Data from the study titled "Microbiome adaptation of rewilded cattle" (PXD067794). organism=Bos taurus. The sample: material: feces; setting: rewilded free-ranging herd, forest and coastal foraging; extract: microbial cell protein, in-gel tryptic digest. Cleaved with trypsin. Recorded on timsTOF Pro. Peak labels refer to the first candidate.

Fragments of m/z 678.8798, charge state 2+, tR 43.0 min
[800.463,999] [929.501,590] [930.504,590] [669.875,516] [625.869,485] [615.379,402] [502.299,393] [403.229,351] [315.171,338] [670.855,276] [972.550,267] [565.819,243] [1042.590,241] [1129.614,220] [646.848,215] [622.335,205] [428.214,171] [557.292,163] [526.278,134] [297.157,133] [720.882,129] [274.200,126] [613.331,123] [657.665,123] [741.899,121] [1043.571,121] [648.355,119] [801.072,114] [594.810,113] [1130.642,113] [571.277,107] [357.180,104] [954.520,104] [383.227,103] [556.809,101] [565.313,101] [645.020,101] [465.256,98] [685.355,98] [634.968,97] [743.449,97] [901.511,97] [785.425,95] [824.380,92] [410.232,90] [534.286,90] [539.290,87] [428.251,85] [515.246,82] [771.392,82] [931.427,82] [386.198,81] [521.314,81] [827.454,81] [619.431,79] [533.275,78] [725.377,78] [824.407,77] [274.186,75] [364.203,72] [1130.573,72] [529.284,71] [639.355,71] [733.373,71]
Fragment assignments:
- 274.186: y2
- 403.229: y3
- 502.299: y4
- 615.379: y5
- 743.449: y6
- 800.463: y7
- 929.501: y8
- 465.256: y8++
- 1042.590: y9
- 1129.614: y10
- 565.313: y10++
- 622.335: y11++
- 315.171: b3
- 428.251: b4
- 557.292: b5
- 954.520: b9
- 386.198: y3-NH3
- 556.809: y10-NH3++
- 613.331: y11-H2O++
- 297.157: b3-H2O
- 539.290: b5-H2O
- 669.875: prec-H2O++
- 428.214: internal-LEGQ
- 930.504: y8 M+1
Putative peptide: LNSLEGQLVQ[+0.9840]VR
Certainty: very high
PTMs: deamidation on Q10
Chemical formula: C58H101N17O20
Precursor error: +3.1 ppm
Intensity explained: 56%
Bond coverage: 10 of 11
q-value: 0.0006
Source protein: Keratin, type I cytoskeletal 20 (KRT20, A6QQQ9)
Protein positions: 332-343
Observed mass: 1355.745 Da
Order not fixed by the main ion series: V11-R12